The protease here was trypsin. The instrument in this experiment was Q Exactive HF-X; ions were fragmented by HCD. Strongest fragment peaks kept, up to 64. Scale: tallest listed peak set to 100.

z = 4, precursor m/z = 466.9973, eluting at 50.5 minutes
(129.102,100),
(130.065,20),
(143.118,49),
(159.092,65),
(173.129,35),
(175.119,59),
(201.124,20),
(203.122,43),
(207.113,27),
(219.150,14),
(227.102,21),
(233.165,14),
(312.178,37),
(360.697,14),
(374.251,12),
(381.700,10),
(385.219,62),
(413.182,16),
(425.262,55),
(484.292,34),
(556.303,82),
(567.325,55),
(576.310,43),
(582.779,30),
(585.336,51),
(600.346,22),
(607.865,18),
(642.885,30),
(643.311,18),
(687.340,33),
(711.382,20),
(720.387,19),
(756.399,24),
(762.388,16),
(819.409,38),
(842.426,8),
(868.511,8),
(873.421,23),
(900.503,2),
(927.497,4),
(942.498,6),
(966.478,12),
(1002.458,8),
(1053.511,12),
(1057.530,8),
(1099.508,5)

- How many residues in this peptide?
  It contains 16 residues.

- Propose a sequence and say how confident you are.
  RLDVTVQSFGWSDRAK, 0.99

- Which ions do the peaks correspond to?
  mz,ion
129.10,y1-H2O
159.09,W immonium
201.12,y2-NH3
374.25,y3
381.70,y6++
385.22,b3
484.29,b4
567.33,b5-H2O
576.31,y5
582.78,y10-NH3++
585.34,b5
762.39,y6
819.41,y7
966.48,y8
1053.51,y9

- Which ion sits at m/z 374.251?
  Assignment for m/z 374.251: y3, i.e. the last 3 residues (RAK), charge 1+.